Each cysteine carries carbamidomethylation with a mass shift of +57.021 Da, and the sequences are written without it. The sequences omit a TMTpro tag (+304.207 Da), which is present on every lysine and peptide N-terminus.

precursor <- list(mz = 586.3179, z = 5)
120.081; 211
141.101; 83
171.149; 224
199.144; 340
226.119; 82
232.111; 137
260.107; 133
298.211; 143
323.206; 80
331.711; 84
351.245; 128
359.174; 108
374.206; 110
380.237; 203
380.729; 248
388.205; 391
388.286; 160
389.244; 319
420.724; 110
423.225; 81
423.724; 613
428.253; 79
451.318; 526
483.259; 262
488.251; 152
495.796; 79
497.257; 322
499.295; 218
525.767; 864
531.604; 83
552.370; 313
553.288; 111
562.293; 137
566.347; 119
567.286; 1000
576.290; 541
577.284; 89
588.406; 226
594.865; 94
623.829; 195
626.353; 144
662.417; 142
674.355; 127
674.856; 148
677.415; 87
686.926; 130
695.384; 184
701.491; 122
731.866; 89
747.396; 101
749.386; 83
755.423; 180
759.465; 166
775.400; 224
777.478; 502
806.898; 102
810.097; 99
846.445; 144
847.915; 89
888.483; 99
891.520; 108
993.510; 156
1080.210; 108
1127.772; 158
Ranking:
* GHFEAFGTLTDCVVVVNPQTK [99%]
Precursor mass error: +0.8 ppm | Cleavages seen: 12 of 20 | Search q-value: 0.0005 | From protein: Heterogeneous nuclear ribonucleoprotein A0 (HNRNPA0, Q13151) | Location: 25-45 | Precursor neutral mass: 2926.553 Da | Order not shown by the fragments: G1-H2, F3-E4, L9-V13, P18-Q19
Fragment annotation:
120.081; 211 "imm F"
141.101; 83 "unassigned"
171.149; 224 "int. VV-CO"
199.144; 340 "int. VV"
226.119; 82 "int. PQ"
232.111; 137 "int. CV-CO"
260.107; 133 "int. CV"
298.211; 143 "int. VVV"
323.206; 80 "unassigned"
331.711; 84 "y3-H2O++"
351.245; 128 "unassigned"
359.174; 108 "int. CVV"
374.206; 110 "unassigned"
380.237; 203 "y4-H2O++"
380.729; 248 "y4-NH3++"
388.205; 391 "b4++"
388.286; 160 "unassigned"
389.244; 319 "y4++"
420.724; 110 "unassigned"
423.225; 81 "unassigned"
423.724; 613 "b5++"
428.253; 79 "unassigned"
451.318; 526 "y1+"
483.259; 262 "unassigned"
488.251; 152 "b6-H2O++"
495.796; 79 "y6++"
497.257; 322 "b6++"
499.295; 218 "b2+"
525.767; 864 "b7++"
531.604; 83 "unassigned"
552.370; 313 "y2+"
553.288; 111 "unassigned"
562.293; 137 "unassigned"
566.347; 119 "unassigned"
567.286; 1000 "b8-H2O++"
576.290; 541 "b8++"
577.284; 89 "unassigned"
588.406; 226 "unassigned"
594.865; 94 "y8++"
623.829; 195 "b9-H2O++"
626.353; 144 "unassigned"
662.417; 142 "y3-H2O+"
674.355; 127 "b10-H2O++"
674.856; 148 "b10-H2O++ 13C"
677.415; 87 "unassigned"
686.926; 130 "unassigned"
695.384; 184 "unassigned"
701.491; 122 "unassigned"
731.866; 89 "b11-H2O++"
747.396; 101 "unassigned"
749.386; 83 "unassigned"
755.423; 180 "unassigned"
759.465; 166 "y4-H2O+"
775.400; 224 "b4+"
777.478; 502 "y4+"
806.898; 102 "unassigned"
810.097; 99 "unassigned"
846.445; 144 "b5+"
847.915; 89 "unassigned"
888.483; 99 "unassigned"
891.520; 108 "y5+"
993.510; 156 "b6+"
1080.210; 108 "unassigned"
1127.772; 158 "unassigned"

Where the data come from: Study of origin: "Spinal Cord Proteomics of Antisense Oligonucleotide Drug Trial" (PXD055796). The sample material stems from Homo sapiens. Protein cleavage by trypsin. Mass spectrometer Orbitrap Astral, fragmentation HCD.